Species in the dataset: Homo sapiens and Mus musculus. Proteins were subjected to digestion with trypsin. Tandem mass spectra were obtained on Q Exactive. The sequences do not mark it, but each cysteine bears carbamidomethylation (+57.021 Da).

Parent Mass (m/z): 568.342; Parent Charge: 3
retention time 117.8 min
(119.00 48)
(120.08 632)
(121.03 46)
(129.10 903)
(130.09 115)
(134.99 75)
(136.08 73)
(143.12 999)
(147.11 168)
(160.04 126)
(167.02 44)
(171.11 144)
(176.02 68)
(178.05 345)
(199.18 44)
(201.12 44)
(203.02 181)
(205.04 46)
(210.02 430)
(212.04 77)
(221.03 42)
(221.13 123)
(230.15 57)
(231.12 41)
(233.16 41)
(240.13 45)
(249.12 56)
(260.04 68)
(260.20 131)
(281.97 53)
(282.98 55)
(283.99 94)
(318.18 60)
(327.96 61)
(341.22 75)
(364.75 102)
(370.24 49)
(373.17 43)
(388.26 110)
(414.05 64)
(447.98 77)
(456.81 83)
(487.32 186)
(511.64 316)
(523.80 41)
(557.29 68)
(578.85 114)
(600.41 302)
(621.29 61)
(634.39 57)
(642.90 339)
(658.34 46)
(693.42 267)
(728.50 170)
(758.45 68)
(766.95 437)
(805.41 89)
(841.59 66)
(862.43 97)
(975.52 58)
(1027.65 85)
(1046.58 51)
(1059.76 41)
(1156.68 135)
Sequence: GIFTKEDALKLVQLK - almost certain
Elemental formula: C79H135N19O22
Matched intensity: 71%
Bond coverage: 13 of 14
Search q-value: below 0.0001
Protein match: Pyruvate dehydrogenase protein X component, mitochondrial (PDHX, O00330)
Position in protein: 209-223
Neutral mass: 1702.004 Da
Residues whose order the peaks leave open: G1-I2
Fragment ions: a2 143.12, y1-H2O 129.10, imm F 120.08, y13(2+) 766.95, y11(2+) 642.90, y13(3+) 511.64, y5 600.41, y12(2+) 693.42, y4 487.32, y6 728.50, y1 147.11, b2 171.11, y10 1156.68, y2 260.20, internal FT-CO 221.13, y1-NH3 130.09, y10(2+) 578.85, y3 388.26, y6(2+) 364.75, b8 862.43, y9 1027.65, y8(2+) 456.81, internal LVQ 341.22, y13-NH3(2+) 758.45, y7 841.59, b3 318.18, b9 975.52, internal TK 230.15, y11-NH3(2+) 634.39, internal FT 249.12, y3-H2O 370.24, internal KED 373.17